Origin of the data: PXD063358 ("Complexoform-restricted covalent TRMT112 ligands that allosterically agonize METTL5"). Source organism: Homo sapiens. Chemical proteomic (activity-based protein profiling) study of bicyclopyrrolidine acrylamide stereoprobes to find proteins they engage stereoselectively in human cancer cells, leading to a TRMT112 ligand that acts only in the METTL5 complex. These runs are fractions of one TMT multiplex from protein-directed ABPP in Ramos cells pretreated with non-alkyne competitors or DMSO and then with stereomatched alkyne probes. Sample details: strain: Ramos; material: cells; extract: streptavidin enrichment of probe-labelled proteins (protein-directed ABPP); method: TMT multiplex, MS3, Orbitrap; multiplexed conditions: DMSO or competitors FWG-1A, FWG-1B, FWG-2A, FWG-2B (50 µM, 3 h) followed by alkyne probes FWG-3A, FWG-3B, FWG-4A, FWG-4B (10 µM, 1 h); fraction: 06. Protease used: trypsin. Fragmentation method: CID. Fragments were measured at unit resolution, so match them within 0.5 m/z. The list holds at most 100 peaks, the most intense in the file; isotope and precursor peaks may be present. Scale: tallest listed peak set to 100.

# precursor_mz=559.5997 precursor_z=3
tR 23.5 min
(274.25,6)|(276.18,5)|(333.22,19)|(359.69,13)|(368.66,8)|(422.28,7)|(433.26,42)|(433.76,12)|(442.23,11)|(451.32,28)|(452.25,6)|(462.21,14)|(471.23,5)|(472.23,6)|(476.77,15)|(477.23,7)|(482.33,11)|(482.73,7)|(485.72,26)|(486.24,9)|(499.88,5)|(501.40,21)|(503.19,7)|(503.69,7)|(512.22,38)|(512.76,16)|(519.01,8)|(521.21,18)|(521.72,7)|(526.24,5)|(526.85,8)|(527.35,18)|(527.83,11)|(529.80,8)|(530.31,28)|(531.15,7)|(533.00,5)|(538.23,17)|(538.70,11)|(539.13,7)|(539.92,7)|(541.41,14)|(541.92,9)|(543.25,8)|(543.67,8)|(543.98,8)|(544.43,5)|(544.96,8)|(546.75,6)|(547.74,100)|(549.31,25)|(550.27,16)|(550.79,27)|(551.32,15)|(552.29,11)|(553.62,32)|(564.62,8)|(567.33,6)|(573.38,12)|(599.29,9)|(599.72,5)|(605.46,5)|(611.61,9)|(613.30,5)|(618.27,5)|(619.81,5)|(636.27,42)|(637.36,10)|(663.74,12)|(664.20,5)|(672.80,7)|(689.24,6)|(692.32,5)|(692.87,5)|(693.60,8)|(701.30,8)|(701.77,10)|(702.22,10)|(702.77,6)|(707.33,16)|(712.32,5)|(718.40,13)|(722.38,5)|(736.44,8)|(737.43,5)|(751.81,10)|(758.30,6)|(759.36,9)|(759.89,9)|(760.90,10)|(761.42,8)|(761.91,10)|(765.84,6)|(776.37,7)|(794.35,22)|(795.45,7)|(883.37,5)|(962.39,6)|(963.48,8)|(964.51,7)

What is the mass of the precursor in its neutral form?
1675.777 Da, obtained as 3 × (m/z − 1.00728).

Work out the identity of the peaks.
276.18 y2 +TR | 333.22 y3 +G | 462.21 y4 +E | 549.31 y5 +S | 636.27 y6 +S | 707.33 y7 +A | 794.35 y8 +S | 471.23 y9 2+ +F | 736.44 b4 | 883.37 b5 +F | 485.72 b6 2+ +S | 521.21 b7 2+ +A | 672.80 b10 2+ +SSE | 701.30 b11 2+ +G | 751.81 b12 2+ +T | 512.22 b7-H2O 2+ | 553.62 precursor-H2O 3+ | 637.36 y6 isotope | 737.43 b4 isotope | 795.45 y8 isotope

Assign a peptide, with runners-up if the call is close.
[+304.2071]-SC[+57.0215]PSFSASSEGTR
Reliability: 99%